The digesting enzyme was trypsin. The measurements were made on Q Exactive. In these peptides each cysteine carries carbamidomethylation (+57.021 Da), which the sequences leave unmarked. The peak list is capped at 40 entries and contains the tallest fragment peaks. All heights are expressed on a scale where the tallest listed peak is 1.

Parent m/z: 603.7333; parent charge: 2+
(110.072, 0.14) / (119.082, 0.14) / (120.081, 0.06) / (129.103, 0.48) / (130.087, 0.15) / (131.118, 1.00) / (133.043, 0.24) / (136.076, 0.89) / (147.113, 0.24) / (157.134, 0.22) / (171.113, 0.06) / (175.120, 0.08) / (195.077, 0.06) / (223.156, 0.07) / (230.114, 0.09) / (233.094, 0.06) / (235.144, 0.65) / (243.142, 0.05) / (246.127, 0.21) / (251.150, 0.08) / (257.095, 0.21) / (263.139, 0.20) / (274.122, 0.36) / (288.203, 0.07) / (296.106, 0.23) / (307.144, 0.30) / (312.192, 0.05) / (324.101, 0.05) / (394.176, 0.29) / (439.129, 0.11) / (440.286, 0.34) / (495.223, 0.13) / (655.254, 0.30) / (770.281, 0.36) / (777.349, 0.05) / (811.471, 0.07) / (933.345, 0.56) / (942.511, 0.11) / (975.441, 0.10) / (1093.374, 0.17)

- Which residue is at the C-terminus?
  Lysine [K].

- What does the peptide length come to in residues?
  It has 9 residues.

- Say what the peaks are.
  y1 +K at 147.11; y2 +C at 307.14; y3 +S at 394.18; y4 +T at 495.22; y5 +C at 655.25; y6 +D at 770.28; y7 +Y at 933.35; y8 +C at 1093.37; b2 +LC at 274.12; y1-H2O at 129.10; y1-NH3 at 130.09; a2 at 246.13; int. CY-CO at 296.11; int. CY at 324.10; int. CYD at 439.13; Imm-C(cam) at 133.04; Imm-Y at 136.08

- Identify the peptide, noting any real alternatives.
  LCYDCTSCK (0.99)

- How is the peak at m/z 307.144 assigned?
  m/z 307.144 is assigned as y2, that is, the last 2 residues (CK), charge 1+.